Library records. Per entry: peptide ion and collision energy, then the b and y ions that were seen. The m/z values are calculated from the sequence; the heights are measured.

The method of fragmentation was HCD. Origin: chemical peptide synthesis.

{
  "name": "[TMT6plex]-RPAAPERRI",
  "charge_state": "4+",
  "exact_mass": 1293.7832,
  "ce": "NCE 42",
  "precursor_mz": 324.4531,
  "masses": [132.102, 193.639, 222.656, 242.166, 277.684, 287.177, 288.203, 313.203, 335.703, 361.729, 386.271, 406.741, 444.304, 455.267, 554.361, 625.398, 670.399],
  "heights": [7, 47, 38, 24, 100, 8, 60, 64, 33, 8, 13, 40, 9, 35, 28, 9, 12],
  "annotation": ["y_1", "b_1^2", "y_3^2", "b_2^2", "b_3^2", "y_4^2", "y_2", "b_4^2", "y_5^2", "b_5^2", "b_1", "y_7^2", "y_3", "y_8^2", "b_3", "b_4", "y_5"]
}

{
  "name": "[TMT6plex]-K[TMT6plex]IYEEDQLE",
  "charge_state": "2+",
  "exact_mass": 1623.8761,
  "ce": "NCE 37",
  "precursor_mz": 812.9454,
  "masses": [148.060, 261.145, 496.813, 561.334, 587.428, 618.847, 682.877, 700.512, 739.419, 863.576, 992.618, 1121.661, 1236.688, 1364.746],
  "heights": [6, 5, 19, 14, 15, 100, 23, 5, 2, 3, 3, 2, 8, 2],
  "annotation": ["y_1", "y_2", "b_4^2", "b_5^2", "b_1", "b_6^2", "b_7^2", "b_2", "b_8^2", "b_3", "b_4", "b_5", "b_6", "b_7"]
}

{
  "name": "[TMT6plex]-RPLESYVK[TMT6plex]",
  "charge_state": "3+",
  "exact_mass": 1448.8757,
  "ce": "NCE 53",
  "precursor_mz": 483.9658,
  "masses": [193.639, 242.166, 298.708, 319.707, 363.229, 376.276, 386.271, 406.745, 475.344, 483.324, 488.277, 596.408, 638.407, 725.440, 812.483, 854.482, 975.546],
  "heights": [11, 4, 6, 1, 26, 100, 37, 19, 37, 3, 2, 4, 5, 13, 5, 2, 1],
  "annotation": ["b_1^2", "b_2^2", "b_3^2", "y_3^2", "b_4^2", "y_1", "b_1", "b_5^2", "y_2", "b_2", "b_6^2", "b_3", "y_3", "y_4", "b_5", "y_5", "b_6"]
}

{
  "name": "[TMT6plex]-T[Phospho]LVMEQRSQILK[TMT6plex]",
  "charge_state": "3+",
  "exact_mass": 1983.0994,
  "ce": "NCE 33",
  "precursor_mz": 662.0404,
  "masses": [376.276, 411.184, 487.321, 489.360, 524.268, 551.351, 584.293, 602.444, 615.872, 627.809, 681.392, 691.839, 730.502, 730.926, 748.381, 754.377, 787.469, 804.923, 817.534, 883.420],
  "heights": [21, 21, 4, 22, 4, 100, 7, 9, 10, 2, 24, 2, 3, 17, 2, 5, 33, 1, 8, 11],
  "annotation": ["y_1", "b_1", "y_6^2", "y_2", "b_2", "y_7^2", "b_7^2", "y_3", "y_8^2", "b_8^2", "y_9^2", "b_9^2", "y_4", "y_10^2", "b_10^2", "b_4", "y_11^2", "b_11^2", "y_5", "b_5"]
}

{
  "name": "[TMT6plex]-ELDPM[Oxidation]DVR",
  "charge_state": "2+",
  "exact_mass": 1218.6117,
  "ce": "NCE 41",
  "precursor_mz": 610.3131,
  "masses": [175.119, 274.187, 359.213, 389.214, 472.297, 587.324, 633.302, 684.377, 946.439],
  "heights": [20, 100, 20, 2, 10, 80, 6, 3, 1],
  "annotation": ["y_1", "y_2", "b_1", "y_3", "b_2", "b_3", "y_5", "b_4", "b_6"]
}

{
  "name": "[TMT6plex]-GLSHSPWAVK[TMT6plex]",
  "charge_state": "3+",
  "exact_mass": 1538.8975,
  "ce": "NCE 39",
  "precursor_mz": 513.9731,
  "masses": [287.192, 312.687, 356.203, 366.734, 376.276, 400.276, 404.729, 415.260, 475.344, 487.308, 497.769, 533.288, 546.381, 624.367, 711.399, 732.461, 829.513, 916.545],
  "heights": [11, 39, 40, 2, 79, 29, 16, 10, 71, 78, 3, 4, 100, 25, 19, 28, 15, 1],
  "annotation": ["b_1", "b_4^2", "b_5^2", "y_4^2", "y_1", "b_2", "b_6^2", "y_5^2", "y_2", "b_3", "b_7^2", "b_8^2", "y_3", "b_4", "b_5", "y_4", "y_5", "y_6"]
}

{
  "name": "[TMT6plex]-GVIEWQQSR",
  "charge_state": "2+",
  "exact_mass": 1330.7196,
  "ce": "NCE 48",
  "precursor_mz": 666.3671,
  "masses": [175.119, 262.151, 287.192, 386.260, 390.210, 499.344, 518.268, 628.387, 704.347, 814.466, 833.390, 942.525, 946.474],
  "heights": [49, 13, 73, 100, 10, 54, 6, 74, 13, 5, 3, 1, 2],
  "annotation": ["y_1", "y_2", "b_1", "b_2", "y_3", "b_3", "y_4", "b_4", "y_5", "b_5", "y_6", "b_6", "y_7"]
}